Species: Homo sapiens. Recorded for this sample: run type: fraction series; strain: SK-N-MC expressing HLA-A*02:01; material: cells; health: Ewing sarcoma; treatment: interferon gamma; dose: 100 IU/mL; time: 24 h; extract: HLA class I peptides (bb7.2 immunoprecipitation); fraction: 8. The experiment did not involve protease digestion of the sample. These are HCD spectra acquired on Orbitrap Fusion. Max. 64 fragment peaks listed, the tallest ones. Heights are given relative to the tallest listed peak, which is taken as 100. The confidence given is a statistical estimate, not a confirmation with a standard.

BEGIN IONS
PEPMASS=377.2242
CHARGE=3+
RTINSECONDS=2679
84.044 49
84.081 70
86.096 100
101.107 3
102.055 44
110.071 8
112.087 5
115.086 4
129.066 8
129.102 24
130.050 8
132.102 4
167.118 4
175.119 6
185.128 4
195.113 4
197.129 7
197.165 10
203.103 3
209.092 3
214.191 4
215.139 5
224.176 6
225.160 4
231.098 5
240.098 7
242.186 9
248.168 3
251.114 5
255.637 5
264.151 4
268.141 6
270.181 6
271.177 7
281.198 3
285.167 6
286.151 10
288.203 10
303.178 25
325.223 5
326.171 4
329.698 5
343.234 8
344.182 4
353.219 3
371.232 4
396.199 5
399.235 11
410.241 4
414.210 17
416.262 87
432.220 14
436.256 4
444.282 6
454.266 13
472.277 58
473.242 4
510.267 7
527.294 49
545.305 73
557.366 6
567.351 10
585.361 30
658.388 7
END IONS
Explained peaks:
132.10,y1
288.20,y2
416.26,y3
545.31,y4
658.39,y5
329.70,y5++
242.19,b2
343.23,b3
472.28,b4
585.36,b5
271.18,y2-NH3
399.24,y3-NH3
527.29,y4-H2O
264.15,y4-H2O++
224.18,b2-H2O
225.16,b2-NH3
325.22,b3-H2O
454.27,b4-H2O
567.35,b5-H2O
101.11,a1
214.19,a2
444.28,a4
557.37,a5
197.13,int. LT-H2O
203.10,int. TE-CO
215.14,int. LT
231.10,int. TE
285.17,int. QR
326.17,int. LTE-H2O
344.18,int. LTE
396.20,int. EQR-H2O
414.21,int. EQR
84.04,Imm-E-H2O
84.08,Imm-K-NH3
86.10,Imm-L/I
102.06,Imm-E
112.09,Imm-R-NH3
Match: KLTELEQRI (confidence 0.99)
PTMs: none; Error: +0.4 ppm; Bonds covered: 7 of 8; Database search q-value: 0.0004; Organism: Homo sapiens; Neutral mass: 1128.651 Da